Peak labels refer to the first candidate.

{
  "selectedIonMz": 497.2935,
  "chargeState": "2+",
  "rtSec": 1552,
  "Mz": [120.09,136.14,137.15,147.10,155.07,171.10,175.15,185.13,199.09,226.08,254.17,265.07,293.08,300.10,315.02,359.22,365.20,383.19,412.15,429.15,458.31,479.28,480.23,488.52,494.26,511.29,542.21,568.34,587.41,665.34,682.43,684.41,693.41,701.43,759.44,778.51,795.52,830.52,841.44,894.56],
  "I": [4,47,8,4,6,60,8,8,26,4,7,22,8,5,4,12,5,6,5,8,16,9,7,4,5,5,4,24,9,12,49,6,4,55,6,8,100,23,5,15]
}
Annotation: 155.07 y1 +K(+8) | 254.17 y2 +V | 383.19 y3 +E | 511.29 y4 +Q | 568.34 y5 +G | 682.43 y6 +N | 795.52 y7 +I | 894.56 y8 +V | 199.09 b2 +VV | 365.20 y3-H2O | 494.26 y4-NH3 | 665.34 y6-NH3 | 778.51 y7-NH3 | 171.10 a2 | 488.52 p-H2O^2+
Proposed peptide: VVINGQEVK(+8)
Match confidence: 99%
PTMs: a heavy SILAC label on K9; Bond coverage: 8 of 8; Protein: Leukotriene A-4 hydrolase (LTA4H, P09960); Residues: 65-73; Protein's organism: Homo sapiens; Precursor neutral mass: 992.572 Da

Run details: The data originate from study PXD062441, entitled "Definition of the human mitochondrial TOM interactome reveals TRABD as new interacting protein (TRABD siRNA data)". Species sampled: Homo sapiens. Sample details: strain: HEK293 Flp-In T-REx; material: whole cell lysate; medium: SILAC DMEM high glucose with 10% dialyzed FBS; time: 72 h after siRNA transfection; silac mix: TRABD siRNA versus non-targeting siRNA. Digestion: trypsin. Data were collected with HCD fragmentation on Orbitrap Ascend. Low-resolution MS/MS; allow 0.5 m/z on fragment masses.